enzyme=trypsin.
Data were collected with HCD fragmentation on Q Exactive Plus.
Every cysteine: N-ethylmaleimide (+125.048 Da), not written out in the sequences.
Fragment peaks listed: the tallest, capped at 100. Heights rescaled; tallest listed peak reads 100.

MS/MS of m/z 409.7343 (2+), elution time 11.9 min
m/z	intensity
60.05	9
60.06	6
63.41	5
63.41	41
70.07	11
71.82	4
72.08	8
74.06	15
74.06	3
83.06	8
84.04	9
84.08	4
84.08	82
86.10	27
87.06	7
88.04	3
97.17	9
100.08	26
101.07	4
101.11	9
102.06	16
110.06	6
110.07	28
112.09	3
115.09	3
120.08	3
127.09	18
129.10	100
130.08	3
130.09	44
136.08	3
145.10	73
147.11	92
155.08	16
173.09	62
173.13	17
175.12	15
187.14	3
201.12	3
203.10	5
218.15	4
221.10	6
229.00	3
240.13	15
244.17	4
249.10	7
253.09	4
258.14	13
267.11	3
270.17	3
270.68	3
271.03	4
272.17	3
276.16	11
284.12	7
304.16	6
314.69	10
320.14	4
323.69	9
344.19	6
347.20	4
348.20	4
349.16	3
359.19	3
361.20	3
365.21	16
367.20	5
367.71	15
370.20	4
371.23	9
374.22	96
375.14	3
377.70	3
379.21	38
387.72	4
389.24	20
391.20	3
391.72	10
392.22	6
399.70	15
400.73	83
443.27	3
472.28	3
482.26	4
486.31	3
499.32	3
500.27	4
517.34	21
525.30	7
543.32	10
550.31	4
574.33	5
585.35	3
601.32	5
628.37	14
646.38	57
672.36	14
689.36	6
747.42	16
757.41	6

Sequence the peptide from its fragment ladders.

With m/z 409.7343 and charge 2+, the precursor has a neutral mass of 817.454 Da.

y series, read from the C-terminus, beginning at water plus a proton (19.018):
y1 147.11: +128.09 = K
y2 276.16: +129.05 = E
y3 389.24: +113.08 = L/I
y4 517.34: +128.10 = K
y5 646.38: +129.04 = E
y6 747.42: +101.04 = T
Between the last y ion and the whole peptide (MH+): 71.04 = A

b-ion series, N-terminus onward, starting at 1.007 (a proton):
b2 173.09: +172.08 = a gap that may be A + T (this step gives no order)
b? 543.32: +370.23 = a gap, left open
b? 672.36: +129.04 = E
Mass difference, last b ion to MH+ minus H2O: 128.09 = K

With a calculated mass of 817.455 Da, ATEKLEK is the matched peptide. The steps do not tell L from I, so the letters chosen there are not shown by the ladders.

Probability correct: 0.99
Matched peaks:
y1-H2O+	129.10
y6++	374.22
y1+	147.11
p-H2O++	400.73
immonium K-NH3	84.08
a2+	145.10
b2+	173.09
y5+	646.38
y1-NH3+	130.09
immonium L/I	86.10
y4+	517.34
y3+	389.24
y6+	747.42
immonium E	102.06
b2-H2O+	155.08
y6-H2O++	365.21
immonium T	74.06
y5-H2O+	628.37
b6+	672.36
y2-H2O+	258.14
y2+	276.16
y5-H2O++	314.69
b5+	543.32
y5++	323.69
immonium E-H2O	84.04
y3-H2O+	371.23
immonium K	101.11
b3-H2O+	284.12
b5-H2O+	525.30
int(EKLE)	500.27
int(TEK)	359.19
y4-H2O+	499.32
int(TEKL)	472.28